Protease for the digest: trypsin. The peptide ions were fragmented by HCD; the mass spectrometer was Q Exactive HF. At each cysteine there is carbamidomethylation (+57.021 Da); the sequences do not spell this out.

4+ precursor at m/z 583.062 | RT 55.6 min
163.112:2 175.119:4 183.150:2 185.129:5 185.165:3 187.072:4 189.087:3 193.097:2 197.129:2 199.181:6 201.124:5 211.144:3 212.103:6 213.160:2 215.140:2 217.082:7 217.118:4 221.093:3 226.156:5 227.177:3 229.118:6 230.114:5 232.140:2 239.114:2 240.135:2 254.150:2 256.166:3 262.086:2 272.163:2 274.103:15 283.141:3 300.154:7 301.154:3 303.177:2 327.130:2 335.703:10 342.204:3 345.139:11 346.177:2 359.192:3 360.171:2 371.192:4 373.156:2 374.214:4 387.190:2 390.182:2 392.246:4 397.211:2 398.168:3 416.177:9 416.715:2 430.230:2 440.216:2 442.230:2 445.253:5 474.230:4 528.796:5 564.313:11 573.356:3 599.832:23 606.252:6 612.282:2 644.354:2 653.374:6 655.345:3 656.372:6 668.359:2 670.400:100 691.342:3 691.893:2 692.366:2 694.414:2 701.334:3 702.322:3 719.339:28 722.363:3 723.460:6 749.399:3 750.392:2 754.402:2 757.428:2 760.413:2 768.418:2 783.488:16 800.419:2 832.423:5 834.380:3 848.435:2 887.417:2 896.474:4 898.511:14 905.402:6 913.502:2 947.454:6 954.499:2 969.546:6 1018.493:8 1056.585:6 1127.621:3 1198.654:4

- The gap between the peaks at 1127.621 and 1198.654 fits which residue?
  Spacing 71.033 -> alanine (A), residue mass 71.037.

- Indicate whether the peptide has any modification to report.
  Yes. Mods: oxidation on M1.

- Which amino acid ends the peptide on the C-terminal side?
  Arginine, symbol R.

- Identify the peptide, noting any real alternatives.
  {"M(+15.99)NKSELIDAIAASADIPKAAAGR": "99%"}

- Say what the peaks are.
  175.119 y1, 183.150 internal IP-CO, 185.129 internal AI, 187.072 internal DA, 189.087 internal SE-CO, 199.181 internal LI-CO, 201.124 internal ID-CO, 211.144 internal IP, 212.103 internal AAS-H2O, 217.082 internal SE, 226.156 internal PK, 227.177 internal LI, 229.118 internal ID, 230.114 internal AAS, 232.140 y2, 239.114 b4²⁺, 256.166 internal AIA, 262.086 b2, 274.103 internal SAD, 300.154 internal IDA, 301.154 internal AASA, 303.177 y3, 335.703 y7²⁺, 342.204 internal LID, 345.139 internal ASAD, 360.171 b6²⁺, 371.192 internal DAIA, 373.156 b3-NH3, 374.214 y4, 387.190 internal SADI, 390.182 b3, 392.246 y8²⁺, 397.211 internal ADIP, 416.715 b7²⁺, 445.253 y5, 474.230 b8²⁺, 528.796 y11²⁺, 564.313 y12²⁺, 573.356 y6, 599.832 y13²⁺, 606.252 b5, 653.374 y7-NH3, 655.345 b6-CH4SO, 656.372 y14²⁺, 670.400 y7, 691.342 a6, 691.893 y15²⁺, 701.334 b6-H2O, 702.322 b6-NH3, 719.339 b6, 749.399 y16²⁺, 783.488 y8, 832.423 b7, 898.511 y9, 947.454 b8, 969.546 y10, 1018.493 b9, 1056.585 y11, 1127.621 y12, 1198.654 y13

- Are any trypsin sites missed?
  2 missed: after K3 and K18.